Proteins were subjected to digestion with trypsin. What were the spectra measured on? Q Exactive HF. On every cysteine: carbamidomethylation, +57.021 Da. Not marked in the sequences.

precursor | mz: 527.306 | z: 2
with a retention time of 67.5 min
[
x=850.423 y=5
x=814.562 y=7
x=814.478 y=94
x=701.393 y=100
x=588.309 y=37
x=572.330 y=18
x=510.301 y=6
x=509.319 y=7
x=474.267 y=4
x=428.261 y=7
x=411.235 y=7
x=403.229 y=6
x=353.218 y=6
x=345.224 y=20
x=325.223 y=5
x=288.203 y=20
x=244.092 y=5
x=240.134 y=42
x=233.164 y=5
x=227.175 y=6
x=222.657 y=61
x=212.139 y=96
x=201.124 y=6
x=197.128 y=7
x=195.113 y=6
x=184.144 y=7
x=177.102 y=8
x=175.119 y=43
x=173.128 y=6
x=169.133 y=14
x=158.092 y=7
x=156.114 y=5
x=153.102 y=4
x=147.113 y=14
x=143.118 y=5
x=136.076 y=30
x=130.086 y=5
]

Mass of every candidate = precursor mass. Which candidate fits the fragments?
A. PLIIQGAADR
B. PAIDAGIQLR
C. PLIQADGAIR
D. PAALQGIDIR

Answer: D (PAALQGIDIR).

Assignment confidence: 0.98
Assigned peaks:
ion	m/z
y6	701.393
a3	212.139
y7	814.478
y1	175.119
b3	240.134
y2	288.203
y1-17	158.092
b4	353.218
y3	403.229
a4	325.223